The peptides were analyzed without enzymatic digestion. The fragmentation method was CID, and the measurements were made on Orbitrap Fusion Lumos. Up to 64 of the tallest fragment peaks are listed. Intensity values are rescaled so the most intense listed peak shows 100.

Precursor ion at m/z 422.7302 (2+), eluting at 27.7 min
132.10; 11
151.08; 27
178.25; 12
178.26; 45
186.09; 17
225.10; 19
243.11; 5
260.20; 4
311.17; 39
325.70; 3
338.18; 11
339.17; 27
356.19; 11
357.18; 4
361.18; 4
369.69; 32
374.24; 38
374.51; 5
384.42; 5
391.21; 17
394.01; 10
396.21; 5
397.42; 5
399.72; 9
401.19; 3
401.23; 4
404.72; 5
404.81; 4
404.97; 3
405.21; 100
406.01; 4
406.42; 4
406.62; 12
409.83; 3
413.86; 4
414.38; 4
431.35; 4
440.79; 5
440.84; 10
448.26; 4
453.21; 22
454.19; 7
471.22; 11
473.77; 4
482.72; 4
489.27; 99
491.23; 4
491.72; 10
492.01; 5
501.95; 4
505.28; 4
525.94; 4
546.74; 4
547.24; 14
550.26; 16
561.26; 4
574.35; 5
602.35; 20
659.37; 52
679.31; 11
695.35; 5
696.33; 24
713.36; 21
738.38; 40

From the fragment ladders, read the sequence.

The precursor at m/z 422.7302, charge 2+, has a neutral mass of 843.446 Da.

y ions in order from the C-terminus, measured from water plus a proton (19.018):
y1 132.10: +113.08 = L/I
y2 260.20: +128.10 = K
y3 374.24: +114.04 = N
y4 489.27: +115.03 = D
y5 602.35: +113.08 = L/I
y6 659.37: +57.02 = G
Last y -> MH+ (whole peptide): 185.08 = a gap that could be A + N, or G + Q

Here is the b series, read from the N-terminus and starting from a proton (1.007):
b2 186.09: +185.08 = a gap that could be A + N, or G + Q
b3 243.11: +57.02 = G
b4 356.19: +113.08 = L/I
b5 471.22: +115.03 = D
b7 713.36: +242.14 = a gap that could be E + L/I, or K + N
End of the b ladder to MH+ - H2O: 113.08 = L/I

That gives [185.08]GLDNKL; these steps do not settle the rest. L is written for L/I.

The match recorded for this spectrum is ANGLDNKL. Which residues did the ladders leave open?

185.08 Da is AN, whose residues add up to 185.080.
The peptide's calculated mass is 843.445 Da.

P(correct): 0.99
Fragment matches:
- 132.10: y(1)
- 260.20: y(2)
- 374.24: y(3)
- 489.27: y(4)
- 602.35: y(5)
- 659.37: y(6)
- 186.09: b(2)
- 243.11: b(3)
- 356.19: b(4)
- 471.22: b(5)
- 713.36: b(7)
- 357.18: b(7)++
- 225.10: b(3)-H2O
- 338.18: b(4)-H2O
- 339.17: b(4)-NH3
- 453.21: b(5)-H2O
- 454.19: b(5)-NH3
- 695.35: b(7)-H2O
- 696.33: b(7)-NH3